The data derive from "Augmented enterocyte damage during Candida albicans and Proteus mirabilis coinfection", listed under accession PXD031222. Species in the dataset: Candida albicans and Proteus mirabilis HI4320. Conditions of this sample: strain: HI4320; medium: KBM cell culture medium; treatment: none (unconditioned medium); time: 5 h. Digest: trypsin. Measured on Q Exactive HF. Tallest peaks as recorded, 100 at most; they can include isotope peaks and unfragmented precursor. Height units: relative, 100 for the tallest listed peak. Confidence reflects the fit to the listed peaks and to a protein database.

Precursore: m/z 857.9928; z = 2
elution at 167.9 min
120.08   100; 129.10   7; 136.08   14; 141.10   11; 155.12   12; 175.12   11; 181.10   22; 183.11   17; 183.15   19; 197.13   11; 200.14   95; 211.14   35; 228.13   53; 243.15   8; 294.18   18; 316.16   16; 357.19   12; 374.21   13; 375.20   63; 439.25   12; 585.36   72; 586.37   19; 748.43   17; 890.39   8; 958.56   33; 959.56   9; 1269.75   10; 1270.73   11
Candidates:
#1 NLFAPTLPLYPLLDK (0.90)
PTMs: none
Molecular formula: C84H131N17O21
Calculated mass: 1713.9705 Da
Error: +0.3 ppm
Intensity explained: 82%
From protein: Type VI secretion system baseplate subunit TssF (PMI0746, B4ET58)
Location: 443-457
Species: Proteus mirabilis
Stretches of unproven order: N1-L2, P5-L7, P8-L9, P11-K15
What each peak is:
m/z 120.08: immonium F
m/z 129.10: y1-H2O
m/z 136.08: immonium Y
m/z 183.15: LP-CO internal
m/z 200.14: a2
m/z 211.14: LP internal
m/z 228.13: b2
m/z 316.16: FAP internal
m/z 357.19: b3-H2O
m/z 374.21: PLY internal
m/z 375.20: b3
m/z 439.25: PLLD internal
m/z 585.36: y5
m/z 586.37: y5 13C
m/z 748.43: y6
m/z 958.56: y8
m/z 959.56: y8 13C
m/z 1269.75: y11